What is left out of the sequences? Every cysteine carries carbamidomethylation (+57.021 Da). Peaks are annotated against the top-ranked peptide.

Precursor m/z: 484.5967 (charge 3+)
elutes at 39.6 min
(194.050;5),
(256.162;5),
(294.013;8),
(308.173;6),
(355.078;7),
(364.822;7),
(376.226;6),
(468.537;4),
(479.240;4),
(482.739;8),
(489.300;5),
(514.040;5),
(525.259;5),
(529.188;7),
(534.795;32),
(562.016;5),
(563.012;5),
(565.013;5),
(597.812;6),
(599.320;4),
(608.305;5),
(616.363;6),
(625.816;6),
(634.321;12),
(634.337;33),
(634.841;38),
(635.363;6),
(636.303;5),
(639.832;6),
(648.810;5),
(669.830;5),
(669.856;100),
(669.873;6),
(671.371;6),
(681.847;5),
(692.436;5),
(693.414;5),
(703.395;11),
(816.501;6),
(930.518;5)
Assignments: y(5) (616.36) | y(6) +S (703.40) | y(8) +NL (930.52) | y(11) 2+ +AEH (634.34) | y(12) 2+ +A (669.86) | b(3) +IAA (256.16) | b(6) +EHN (636.30) | b(9) 2+ +LSQ (482.74) | y(11)-NH3 2+ (625.82) | y(11) 2+ isotope (634.84)
Proposed peptide: IAAEHNLSQLLDK
Assignment confidence: 0.99
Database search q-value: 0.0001 | From protein: MalT-like TPR region domain-containing protein (NEF87_000465, A0ABY6HL99) | Position in protein: 562-574 | Order not shown by the fragments: E4-H5, L10-K13

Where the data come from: The sample was sourced from Candidatus Lokiarchaeum ossiferum. Experimental condition: material: formaldehyde-crosslinked cell lysate; treatment: anti-Lokiactin antibody pull-down; extract: immunoprecipitation, on-bead digest. Cleavage enzyme: trypsin. Acquisition was done on timsTOF HT.